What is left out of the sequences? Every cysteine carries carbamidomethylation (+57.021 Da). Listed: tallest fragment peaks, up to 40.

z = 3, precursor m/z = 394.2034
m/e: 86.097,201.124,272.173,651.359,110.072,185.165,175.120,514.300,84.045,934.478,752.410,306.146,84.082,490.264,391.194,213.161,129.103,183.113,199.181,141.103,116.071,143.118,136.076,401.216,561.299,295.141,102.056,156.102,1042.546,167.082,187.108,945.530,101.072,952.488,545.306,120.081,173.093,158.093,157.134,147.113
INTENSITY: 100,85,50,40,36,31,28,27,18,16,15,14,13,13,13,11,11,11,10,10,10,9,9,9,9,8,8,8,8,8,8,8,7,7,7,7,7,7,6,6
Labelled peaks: 175.120: y1 +R | 272.173: y2 +P | 401.216: y3 +E | 514.300: y4 +I | 651.359: y5 +H | 752.410: y6 +T | 952.488: y8 +EA | 158.093: y1-NH3 | 934.478: y8-H2O | 201.124: a2 | 173.093: int. AT | 84.045: E-H2O immonium | 86.097: L/I immonium | 102.056: E immonium | 110.072: H immonium
Suggested sequence: DIEATHIEPR (confident)
Modifications: none
Elemental formula: C50H81N15O18
Explained intensity: 64%
Backbone bonds with an ion: 7 of 9
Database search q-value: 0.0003
Source protein: Lipid II:glycine glycyltransferase (femX1, A0ABY3Z479)
Organism: Streptomyces rimosus
Order not fixed by the main ion series: D1-I2, E3-A4

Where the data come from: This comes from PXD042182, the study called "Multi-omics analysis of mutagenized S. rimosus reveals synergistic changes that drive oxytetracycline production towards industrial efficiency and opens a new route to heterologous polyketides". Origin (species): Streptomyces rimosus subsp. rimosus. Recorded for this sample: material: cells. Digestion protease: trypsin. Acquisition instrument: Q Exactive HF. Fragments with a clear isotope pattern were recalculated as singly charged ions.